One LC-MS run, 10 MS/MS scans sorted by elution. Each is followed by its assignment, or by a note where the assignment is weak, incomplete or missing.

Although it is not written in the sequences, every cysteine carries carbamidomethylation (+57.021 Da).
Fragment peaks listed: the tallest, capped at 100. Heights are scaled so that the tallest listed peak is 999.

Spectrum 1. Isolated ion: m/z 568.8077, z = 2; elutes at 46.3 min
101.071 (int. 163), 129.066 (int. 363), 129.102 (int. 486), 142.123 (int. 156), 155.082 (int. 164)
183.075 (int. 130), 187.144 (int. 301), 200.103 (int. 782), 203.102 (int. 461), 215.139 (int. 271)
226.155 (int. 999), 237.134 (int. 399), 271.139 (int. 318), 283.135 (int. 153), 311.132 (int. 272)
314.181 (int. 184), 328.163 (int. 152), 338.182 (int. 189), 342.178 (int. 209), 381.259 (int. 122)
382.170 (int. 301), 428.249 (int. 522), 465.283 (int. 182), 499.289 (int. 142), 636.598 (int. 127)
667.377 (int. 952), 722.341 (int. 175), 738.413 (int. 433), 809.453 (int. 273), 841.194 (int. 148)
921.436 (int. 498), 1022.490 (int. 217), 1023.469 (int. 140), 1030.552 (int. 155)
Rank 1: GAAQAAPAAPKPS
Est. probability: 0.99
Assignments: int. PK = 226.155, y7 = 667.377, b3 = 200.103, y4 = 428.249, y2 = 203.102, y8 = 738.413, b2 = 129.066, int. AAQ = 271.139, b5-NH3 = 382.170, y9 = 809.453, b4-NH3 = 311.132, int. AAQA = 342.178, int. PAAPK = 465.283, a2 = 101.071, b4 = 328.163, y5 = 499.289

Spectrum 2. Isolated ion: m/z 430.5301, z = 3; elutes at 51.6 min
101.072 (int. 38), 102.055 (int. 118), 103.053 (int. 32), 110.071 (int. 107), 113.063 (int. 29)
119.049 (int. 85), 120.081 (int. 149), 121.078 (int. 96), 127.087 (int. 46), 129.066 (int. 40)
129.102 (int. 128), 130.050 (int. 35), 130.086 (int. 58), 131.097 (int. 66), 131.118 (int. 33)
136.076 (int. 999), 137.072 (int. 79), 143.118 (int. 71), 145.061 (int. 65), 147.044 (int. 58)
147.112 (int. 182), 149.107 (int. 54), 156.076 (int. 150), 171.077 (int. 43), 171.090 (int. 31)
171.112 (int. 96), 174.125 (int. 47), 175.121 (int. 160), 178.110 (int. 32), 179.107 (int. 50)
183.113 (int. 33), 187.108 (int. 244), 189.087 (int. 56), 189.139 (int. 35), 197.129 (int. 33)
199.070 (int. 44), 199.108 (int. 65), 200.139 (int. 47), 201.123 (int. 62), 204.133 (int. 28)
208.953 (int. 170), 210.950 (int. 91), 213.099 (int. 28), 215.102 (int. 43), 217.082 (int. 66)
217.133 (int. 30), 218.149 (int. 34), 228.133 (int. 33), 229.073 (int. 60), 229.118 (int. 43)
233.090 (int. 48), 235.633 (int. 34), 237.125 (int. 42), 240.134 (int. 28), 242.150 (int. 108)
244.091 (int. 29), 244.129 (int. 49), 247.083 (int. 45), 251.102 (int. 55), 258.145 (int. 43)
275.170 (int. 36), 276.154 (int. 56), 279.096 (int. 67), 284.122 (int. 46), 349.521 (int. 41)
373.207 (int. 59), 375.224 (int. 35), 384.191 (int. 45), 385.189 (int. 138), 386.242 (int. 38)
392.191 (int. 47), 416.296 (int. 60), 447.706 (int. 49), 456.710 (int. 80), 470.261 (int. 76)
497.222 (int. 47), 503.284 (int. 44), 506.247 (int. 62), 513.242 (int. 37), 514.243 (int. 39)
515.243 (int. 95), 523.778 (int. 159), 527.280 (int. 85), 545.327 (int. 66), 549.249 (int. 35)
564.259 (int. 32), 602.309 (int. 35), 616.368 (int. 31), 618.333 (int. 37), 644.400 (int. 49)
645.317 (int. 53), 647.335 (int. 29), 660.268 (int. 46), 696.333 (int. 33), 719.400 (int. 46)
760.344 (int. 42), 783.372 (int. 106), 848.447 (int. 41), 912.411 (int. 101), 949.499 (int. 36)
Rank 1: YDVESERPTGH
Est. probability: 0.80
Assignments: imm(Y) = 136.076, y1 = 156.076, imm(E) = 102.055, imm(H) = 110.071, y7 = 783.372, y8 = 912.411, y8++ = 456.710, b2 = 279.096, y9++ = 506.247, a2 = 251.102, y8-H2O++ = 447.706, y7++ = 392.191, y6 = 696.333, y2 = 213.099

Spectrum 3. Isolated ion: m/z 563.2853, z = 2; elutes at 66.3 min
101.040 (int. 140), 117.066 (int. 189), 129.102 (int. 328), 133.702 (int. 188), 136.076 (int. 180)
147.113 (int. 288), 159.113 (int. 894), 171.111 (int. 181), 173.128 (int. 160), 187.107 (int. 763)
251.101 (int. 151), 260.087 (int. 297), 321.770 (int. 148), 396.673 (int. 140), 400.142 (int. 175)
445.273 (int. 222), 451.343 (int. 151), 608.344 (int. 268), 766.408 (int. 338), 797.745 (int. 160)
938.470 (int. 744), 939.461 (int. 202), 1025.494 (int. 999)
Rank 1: VSGDSAYNAIK as its M+1 isotope
Est. probability: 0.99
Assignments: y10 = 1025.494, a2 = 159.113, b2 = 187.107, y9 = 938.470, y7 = 766.408, y1-H2O = 129.102, int. SGD = 260.087, y1 = 147.113, y5 = 608.344, y4 = 445.273, imm(Y) = 136.076

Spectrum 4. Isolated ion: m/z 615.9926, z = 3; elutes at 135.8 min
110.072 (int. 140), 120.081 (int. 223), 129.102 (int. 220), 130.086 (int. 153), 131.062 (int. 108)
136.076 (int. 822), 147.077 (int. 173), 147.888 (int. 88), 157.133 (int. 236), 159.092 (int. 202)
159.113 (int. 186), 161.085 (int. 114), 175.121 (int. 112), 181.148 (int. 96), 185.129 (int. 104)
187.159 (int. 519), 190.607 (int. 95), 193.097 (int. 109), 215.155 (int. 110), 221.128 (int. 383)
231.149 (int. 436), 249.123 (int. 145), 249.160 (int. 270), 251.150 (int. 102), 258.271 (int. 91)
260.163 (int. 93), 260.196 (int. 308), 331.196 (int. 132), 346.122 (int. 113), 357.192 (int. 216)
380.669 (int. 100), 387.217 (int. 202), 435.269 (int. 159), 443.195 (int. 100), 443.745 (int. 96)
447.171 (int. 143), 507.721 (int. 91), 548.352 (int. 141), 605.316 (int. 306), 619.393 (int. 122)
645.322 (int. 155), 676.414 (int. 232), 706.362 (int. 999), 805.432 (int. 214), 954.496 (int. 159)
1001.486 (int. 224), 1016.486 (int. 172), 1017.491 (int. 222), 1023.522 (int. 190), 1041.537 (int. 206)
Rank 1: ALLHLAGYDSVTTEDLK
Est. probability: 0.99
Assignments: y6 = 706.362, imm(Y) = 136.076, y2 = 260.196, y5 = 605.316, a2 = 157.133, b7 = 676.414, y1-H2O = 129.102, y7 = 805.432, b10 = 1041.537, b10-H2O = 1023.522, b4 = 435.269, b9 = 954.496, y1-NH3 = 130.086, int. TTED = 447.171, b5 = 548.352, imm(H) = 110.072, b6 = 619.393, int. TED = 346.122, b2 = 185.129, int. LH = 251.150

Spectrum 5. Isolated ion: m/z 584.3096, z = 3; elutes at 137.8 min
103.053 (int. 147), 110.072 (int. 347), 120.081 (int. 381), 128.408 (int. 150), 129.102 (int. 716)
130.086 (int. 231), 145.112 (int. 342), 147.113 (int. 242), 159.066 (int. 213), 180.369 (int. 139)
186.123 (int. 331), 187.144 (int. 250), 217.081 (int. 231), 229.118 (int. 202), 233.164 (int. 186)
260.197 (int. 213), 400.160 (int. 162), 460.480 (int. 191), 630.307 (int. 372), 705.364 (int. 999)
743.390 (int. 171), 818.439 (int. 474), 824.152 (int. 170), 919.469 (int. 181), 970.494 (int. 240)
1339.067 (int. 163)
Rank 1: GKVESELSTICDGILK as its M+2 isotope
Est. probability: 0.99
Assignments: y6 = 705.364, y1-H2O = 129.102, y7 = 818.439, b6 = 630.307, b2 = 186.123, y3++ = 187.144, y1 = 147.113, int. ES = 217.081, y1-NH3 = 130.086, y2 = 260.197, int. VE = 229.118, b7 = 743.390

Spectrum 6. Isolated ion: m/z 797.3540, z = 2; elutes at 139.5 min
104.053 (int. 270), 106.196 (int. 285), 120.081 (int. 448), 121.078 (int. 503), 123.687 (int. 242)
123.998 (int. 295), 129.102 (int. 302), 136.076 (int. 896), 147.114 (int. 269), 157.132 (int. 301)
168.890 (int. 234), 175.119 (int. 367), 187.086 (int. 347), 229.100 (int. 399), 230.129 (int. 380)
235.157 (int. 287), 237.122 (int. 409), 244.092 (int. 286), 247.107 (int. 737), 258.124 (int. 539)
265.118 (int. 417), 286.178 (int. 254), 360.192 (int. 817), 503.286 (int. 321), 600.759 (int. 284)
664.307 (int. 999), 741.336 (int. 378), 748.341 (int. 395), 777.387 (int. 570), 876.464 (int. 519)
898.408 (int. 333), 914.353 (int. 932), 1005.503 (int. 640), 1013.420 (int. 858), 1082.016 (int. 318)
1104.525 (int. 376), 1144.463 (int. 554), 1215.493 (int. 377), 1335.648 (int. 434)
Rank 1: YTLAMVGYGDDEMK as its M+1 isotope
Est. probability: 0.90
Assignments: y8 = 914.353, imm(Y) = 136.076, y9 = 1013.420, b3-H2O = 360.192, b2-H2O = 247.107, y10 = 1144.463, b2 = 265.118, a2 = 237.122, y11 = 1215.493, y1-H2O = 129.102, imm(M) = 104.053, y1 = 147.114

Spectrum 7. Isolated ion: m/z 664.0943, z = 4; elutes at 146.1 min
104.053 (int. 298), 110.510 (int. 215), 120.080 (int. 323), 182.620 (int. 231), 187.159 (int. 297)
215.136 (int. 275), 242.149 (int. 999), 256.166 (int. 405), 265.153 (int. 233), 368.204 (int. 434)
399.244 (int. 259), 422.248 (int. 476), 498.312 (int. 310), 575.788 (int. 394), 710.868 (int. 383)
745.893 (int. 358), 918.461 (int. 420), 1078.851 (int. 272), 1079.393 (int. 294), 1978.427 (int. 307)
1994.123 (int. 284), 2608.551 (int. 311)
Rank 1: TLVAYHEAGHALVGALMPEYDPVAK as its M+1 isotope
Est. probability: 0.60
Assignments: int. GAL = 242.149, y8 = 918.461, b11++ = 575.788, b15++ = 745.893, imm(M) = 104.053, b2 = 215.136, y5++ = 265.153

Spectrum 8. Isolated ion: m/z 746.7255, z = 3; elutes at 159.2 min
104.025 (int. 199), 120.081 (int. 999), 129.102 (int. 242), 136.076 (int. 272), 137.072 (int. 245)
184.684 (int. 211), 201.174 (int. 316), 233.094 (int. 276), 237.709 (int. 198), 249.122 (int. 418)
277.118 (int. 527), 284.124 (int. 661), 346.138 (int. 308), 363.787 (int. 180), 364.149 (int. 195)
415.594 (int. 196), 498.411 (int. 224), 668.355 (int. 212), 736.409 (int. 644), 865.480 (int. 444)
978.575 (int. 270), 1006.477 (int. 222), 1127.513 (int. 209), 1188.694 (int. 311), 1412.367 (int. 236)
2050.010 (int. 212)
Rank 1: FESVTMAPADPILGVSEAFKK as its M+1 isotope
Est. probability: 0.90
Assignments: imm(F) = 120.081, int. PAD = 284.124, y14++ = 736.409, b2 = 277.118, y8 = 865.480, a2 = 249.122, y11 = 1188.694, b3-H2O = 346.138, int. TM = 233.094, y1-H2O = 129.102, b3 = 364.149

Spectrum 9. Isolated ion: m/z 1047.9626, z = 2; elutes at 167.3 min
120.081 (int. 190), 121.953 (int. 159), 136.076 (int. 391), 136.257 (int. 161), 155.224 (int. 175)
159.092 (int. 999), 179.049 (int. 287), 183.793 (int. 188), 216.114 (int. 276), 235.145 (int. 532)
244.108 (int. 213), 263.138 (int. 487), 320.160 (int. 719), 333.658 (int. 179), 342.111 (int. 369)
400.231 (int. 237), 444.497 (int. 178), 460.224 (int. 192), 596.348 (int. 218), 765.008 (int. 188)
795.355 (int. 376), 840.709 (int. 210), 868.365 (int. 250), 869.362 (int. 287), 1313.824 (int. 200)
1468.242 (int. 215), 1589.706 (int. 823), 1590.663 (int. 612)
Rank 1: VYGWPEGGFPHPQGPFYC
Est. probability: 0.90
Assignments: imm(W) = 159.092, y14 = 1589.706, b3 = 320.160, a2 = 235.145, b2 = 263.138, imm(Y) = 136.076, y14++ = 795.355, y2 = 342.111, y1 = 179.049, int. GW-CO = 216.114, y7 = 868.365, int. GW = 244.108, imm(F) = 120.081

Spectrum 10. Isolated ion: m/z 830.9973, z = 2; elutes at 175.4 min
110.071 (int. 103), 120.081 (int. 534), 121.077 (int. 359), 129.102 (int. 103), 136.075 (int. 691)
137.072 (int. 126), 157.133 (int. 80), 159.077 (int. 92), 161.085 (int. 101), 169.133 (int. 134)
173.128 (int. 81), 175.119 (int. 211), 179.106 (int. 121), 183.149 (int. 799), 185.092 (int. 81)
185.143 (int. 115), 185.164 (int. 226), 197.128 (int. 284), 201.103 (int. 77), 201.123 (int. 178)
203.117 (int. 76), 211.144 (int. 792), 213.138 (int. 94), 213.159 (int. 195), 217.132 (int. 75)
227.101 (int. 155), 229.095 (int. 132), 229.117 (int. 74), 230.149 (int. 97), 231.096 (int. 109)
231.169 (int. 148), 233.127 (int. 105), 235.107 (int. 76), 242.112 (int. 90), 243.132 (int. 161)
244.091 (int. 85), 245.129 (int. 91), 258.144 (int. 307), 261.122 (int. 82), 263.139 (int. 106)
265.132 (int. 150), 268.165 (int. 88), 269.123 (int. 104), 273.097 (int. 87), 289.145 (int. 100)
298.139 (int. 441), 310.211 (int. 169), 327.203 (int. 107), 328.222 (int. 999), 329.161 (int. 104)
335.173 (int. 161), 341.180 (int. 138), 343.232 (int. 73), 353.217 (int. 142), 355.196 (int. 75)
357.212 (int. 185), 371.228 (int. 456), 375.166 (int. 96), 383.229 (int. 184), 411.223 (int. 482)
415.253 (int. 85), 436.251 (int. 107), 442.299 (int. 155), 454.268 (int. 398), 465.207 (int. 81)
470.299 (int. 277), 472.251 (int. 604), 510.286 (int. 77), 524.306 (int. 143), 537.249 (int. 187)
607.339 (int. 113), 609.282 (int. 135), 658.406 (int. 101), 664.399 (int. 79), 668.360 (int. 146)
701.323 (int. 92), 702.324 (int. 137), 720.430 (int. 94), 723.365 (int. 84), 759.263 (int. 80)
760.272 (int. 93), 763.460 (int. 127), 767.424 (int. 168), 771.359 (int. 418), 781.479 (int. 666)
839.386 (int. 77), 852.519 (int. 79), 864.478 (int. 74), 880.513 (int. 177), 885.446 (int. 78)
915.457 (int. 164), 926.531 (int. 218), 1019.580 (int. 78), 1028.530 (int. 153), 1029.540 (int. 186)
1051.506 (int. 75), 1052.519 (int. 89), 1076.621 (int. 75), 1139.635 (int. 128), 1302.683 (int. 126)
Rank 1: IVTGVPEAIPVIGSPLV
Est. probability: 0.99
Assignments: y3 = 328.222, y8 = 781.479, int. PEAI = 411.223, b4 = 371.228, int. PEA = 298.139, y5-H2O = 454.268, int. VTG = 258.144, b5 = 470.299, a2 = 185.164, b2 = 213.159, int. VTGV = 357.212, b9 = 880.513, y3-H2O = 310.211, b8 = 767.424, a5 = 442.299, y2 = 231.169, b4-H2O = 353.217, int. PEAIPV = 607.339, int. GSP = 242.112, y4 = 415.253, a9 = 852.519, b11 = 1076.621, int. TGVP = 355.196, a4 = 343.232

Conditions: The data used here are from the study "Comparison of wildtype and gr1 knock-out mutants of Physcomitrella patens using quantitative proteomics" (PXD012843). Biological source: Physcomitrium patens. The study asks how loss of the plastid/mitochondrial glutathione reductase GR1 affects the moss proteome and redox balance. Wild-type background (redox sensor line) and gr1 knockout protonema were metabolically labelled with 15N and mixed, under low light or after 1 h of high light, with one label swap per light condition. Recorded for this sample: material: protonema; treatment: high light; time: 1 h; mixed genotypes: wild type background (plastid roGFP2 sensor line) and gr1 knockout. Proteins were cut into peptides with trypsin. How were the spectra acquired? On Q Exactive, using HCD.